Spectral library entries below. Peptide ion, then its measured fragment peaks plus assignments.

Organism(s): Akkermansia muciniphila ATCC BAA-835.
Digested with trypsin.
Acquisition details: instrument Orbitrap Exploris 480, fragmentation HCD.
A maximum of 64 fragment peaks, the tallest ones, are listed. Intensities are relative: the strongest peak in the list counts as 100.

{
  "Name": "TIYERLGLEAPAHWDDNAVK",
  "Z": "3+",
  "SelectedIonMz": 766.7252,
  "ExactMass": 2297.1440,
  "peaks": [[104.053,30],[110.071,60,"imm(H)"],[129.102,100,"y1-H2O"],[130.086,46,"y1-NH3"],[147.113,91,"y1"],[159.092,18,"imm(W)"],[187.144,74,"a2"],[209.092,24],[215.140,23,"b2"],[226.118,25],[235.120,22],[246.182,14,"y2"],[278.154,38],[409.194,18],[431.262,15,"y4"],[480.229,14],[492.731,39,"y8^2"],[515.260,14],[563.299,14],[576.775,42,"y10^2"],[593.315,18],[612.295,27,"y11^2"],[618.310,23],[661.316,20,"y6"],[709.879,29],[723.314,19],[726.385,23,"b13^2"],[731.471,19],[758.396,16],[758.883,16],[761.038,22],[802.506,26],[847.398,56,"y7"],[861.447,16],[873.532,22],[932.484,15],[934.455,26,"b16^2"],[939.462,12],[941.473,43],[941.848,32],[946.533,16,"b8"],[947.517,14],[974.599,21],[974.989,19],[984.454,21,"y8"],[991.475,40,"b17^2"],[1012.999,13],[1013.506,20],[1026.998,58,"b18^2"],[1042.521,31,"y18^2"],[1054.552,21],[1056.512,17],[1075.580,49,"b9"],[1076.567,37],[1077.026,23],[1118.627,13,"a10"],[1125.592,63],[1146.615,55,"b10"],[1152.545,23,"y10"],[1228.632,13],[1256.630,67],[1286.718,14,"a12"],[1314.704,36,"b12"],[1387.671,30]]
}
How sure: very strong, 99%